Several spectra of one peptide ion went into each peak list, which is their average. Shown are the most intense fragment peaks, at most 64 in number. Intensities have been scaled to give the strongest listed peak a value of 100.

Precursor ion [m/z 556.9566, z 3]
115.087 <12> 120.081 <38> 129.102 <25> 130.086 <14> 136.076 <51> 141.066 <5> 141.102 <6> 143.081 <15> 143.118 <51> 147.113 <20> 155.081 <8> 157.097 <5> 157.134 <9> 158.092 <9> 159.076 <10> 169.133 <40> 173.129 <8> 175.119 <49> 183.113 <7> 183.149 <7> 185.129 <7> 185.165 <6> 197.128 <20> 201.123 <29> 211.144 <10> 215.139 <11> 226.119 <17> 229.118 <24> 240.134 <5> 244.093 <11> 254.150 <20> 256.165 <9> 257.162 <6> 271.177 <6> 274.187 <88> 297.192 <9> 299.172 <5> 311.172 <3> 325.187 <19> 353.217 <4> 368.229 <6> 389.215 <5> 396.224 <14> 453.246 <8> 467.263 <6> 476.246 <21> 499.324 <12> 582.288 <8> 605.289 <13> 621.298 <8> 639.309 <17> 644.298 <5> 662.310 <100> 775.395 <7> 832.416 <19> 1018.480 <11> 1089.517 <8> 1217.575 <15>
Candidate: AAIPVGAAGEGIGESDVR - 99%
Mods: none
Elemental formula: C70H117N21O26
Explained intensity: 61%
Backbone bonds with an ion: 14 of 17
Species: Escherichia coli
Marked peaks: a2 at 115.087; int VG-CO at 129.102; b2 at 143.081; int VG at 157.097; int AI-CO at 157.134; y1-NH3 at 158.092; int PV-CO at 169.133; y1 at 175.119; int IP-CO at 183.149; int AI at 185.129; int PV at 197.128; int IP at 211.144; int GEG at 244.093; int PVG at 254.150; b3 at 256.165; y2-NH3 at 257.162; y2 at 274.187; int VGAA at 299.172; int PVGA at 325.187; b4 at 353.217; y3 at 389.215; int PVGAA at 396.224; int PVGAAG at 453.246; y4 at 476.246; y5 at 605.289; y6-H2O at 644.298; y6 at 662.310; y7 at 775.395; y8 at 832.416; y10 at 1018.480; y11 at 1089.517; y13 at 1217.575

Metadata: The sample was prepared from Escherichia coli. Tandem mass spectra were obtained by HCD.